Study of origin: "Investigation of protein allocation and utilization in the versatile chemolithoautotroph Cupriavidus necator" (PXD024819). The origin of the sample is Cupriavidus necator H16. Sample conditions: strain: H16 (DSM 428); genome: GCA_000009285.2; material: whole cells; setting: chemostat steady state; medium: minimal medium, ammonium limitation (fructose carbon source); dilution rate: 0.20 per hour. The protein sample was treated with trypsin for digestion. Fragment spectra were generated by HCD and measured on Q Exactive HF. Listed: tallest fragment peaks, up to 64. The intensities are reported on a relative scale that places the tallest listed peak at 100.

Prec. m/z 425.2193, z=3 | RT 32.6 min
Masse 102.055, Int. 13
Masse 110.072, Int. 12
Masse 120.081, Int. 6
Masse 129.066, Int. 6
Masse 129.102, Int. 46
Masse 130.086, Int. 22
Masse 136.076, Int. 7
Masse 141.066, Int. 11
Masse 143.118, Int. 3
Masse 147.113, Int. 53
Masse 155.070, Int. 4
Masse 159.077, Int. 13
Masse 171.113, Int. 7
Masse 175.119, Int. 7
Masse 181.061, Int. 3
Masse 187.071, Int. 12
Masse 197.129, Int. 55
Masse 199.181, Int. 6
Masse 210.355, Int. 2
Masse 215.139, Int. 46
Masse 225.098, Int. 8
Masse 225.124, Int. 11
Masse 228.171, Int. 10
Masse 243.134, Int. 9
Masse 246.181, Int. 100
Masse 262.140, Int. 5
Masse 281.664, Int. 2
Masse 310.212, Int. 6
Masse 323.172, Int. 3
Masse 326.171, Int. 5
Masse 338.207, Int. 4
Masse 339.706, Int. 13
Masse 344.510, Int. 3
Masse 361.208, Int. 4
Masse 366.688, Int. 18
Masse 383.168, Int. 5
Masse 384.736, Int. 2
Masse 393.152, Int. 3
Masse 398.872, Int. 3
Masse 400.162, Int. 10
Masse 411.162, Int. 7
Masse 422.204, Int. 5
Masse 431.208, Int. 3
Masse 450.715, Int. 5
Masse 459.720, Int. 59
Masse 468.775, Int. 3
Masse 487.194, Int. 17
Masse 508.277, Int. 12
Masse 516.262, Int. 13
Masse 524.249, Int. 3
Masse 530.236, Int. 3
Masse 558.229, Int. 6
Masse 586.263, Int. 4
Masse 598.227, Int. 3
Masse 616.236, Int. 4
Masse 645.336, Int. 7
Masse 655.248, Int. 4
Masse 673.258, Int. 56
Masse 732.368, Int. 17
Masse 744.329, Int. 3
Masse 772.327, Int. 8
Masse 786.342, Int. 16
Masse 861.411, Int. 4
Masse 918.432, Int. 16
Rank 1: ELIGESHFDVK
Probability correct: 99%
Other possibilities: none found
Theoretical neutral mass: 1272.6350 Da | Intensity explained: 69% | Bond coverage: 9 of 10 | Protein match: NirD/YgiW/YdeI family stress tolerance protein (H16_B0194, Q0K4S9) | Taxon: Cupriavidus necator | Measured neutral mass: 1272.636 Da | Residues whose order the peaks leave open: E1-L2
Ions assigned:
* 147.113 = y1
* 246.181 = y2
* 361.208 = y3
* 508.277 = y4
* 645.336 = y5
* 323.172 = y5++
* 732.368 = y6
* 366.688 = y6++
* 861.411 = y7
* 431.208 = y7++
* 918.432 = y8
* 459.720 = y8++
* 516.262 = y9++
* 344.510 = y9+++
* 243.134 = b2
* 129.102 = y1-H2O
* 130.086 = y1-NH3
* 228.171 = y2-H2O
* 422.204 = y7-H2O++
* 450.715 = y8-H2O++
* 225.124 = b2-H2O
* 338.207 = b3-H2O
* 102.055 = a1
* 215.139 = a2
* 143.118 = int. IG-CO
* 159.077 = int. GE-CO
* 171.113 = int. IG
* 187.071 = int. GE
* 225.098 = int. SH
* 400.162 = int. HFD
* 411.162 = int. GESH
* 487.194 = int. SHFD
* 110.072 = imm. H
* 120.081 = imm. F